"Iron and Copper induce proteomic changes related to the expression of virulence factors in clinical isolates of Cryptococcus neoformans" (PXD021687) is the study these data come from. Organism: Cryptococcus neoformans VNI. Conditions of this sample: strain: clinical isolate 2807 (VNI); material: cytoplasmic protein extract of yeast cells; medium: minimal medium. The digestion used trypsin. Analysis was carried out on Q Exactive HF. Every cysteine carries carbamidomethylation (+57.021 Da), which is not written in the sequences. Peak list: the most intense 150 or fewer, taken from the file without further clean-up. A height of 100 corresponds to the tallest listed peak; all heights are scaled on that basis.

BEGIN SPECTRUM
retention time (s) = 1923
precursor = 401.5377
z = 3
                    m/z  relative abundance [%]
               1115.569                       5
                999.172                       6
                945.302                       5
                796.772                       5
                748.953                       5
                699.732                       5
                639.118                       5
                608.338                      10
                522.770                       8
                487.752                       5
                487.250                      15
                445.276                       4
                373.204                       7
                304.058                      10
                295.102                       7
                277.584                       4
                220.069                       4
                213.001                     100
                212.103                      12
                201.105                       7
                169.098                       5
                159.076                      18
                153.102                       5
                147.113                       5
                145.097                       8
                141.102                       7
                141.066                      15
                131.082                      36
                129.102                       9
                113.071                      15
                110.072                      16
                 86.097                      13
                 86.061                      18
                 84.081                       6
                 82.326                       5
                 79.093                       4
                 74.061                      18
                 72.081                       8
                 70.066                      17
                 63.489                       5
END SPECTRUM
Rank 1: GTAPMHYINAK (high)
Modified residues: none
Formula: C53H83N15O15S
Mass error: -0.1 ppm
Matched intensity: 49%
Cleavages seen: 6 of 10
Protein: Nuclease I (CNAG_00264, J9VDQ8)
Organism: Cryptococcus neoformans
Precursor neutral mass: 1201.591 Da
Order not shown by the fragments: G1-T2, P4-M5, I8-A10
What each peak is: imm(P) at 70.066; y1++ at 74.061; imm(K-NH3) at 84.081; imm(L/I) at 86.097; imm(H) at 110.072; y1-H2O at 129.102; a2 at 131.082; b2-H2O at 141.066; internal AP-CO at 141.102; y1 at 147.113; b2 at 159.076; internal AP at 169.098; b3-H2O at 212.103; y6++ at 373.204; y4 at 445.276; y8++ at 487.250; y8++ M+1 at 487.752; y9++ at 522.770; y5 at 608.338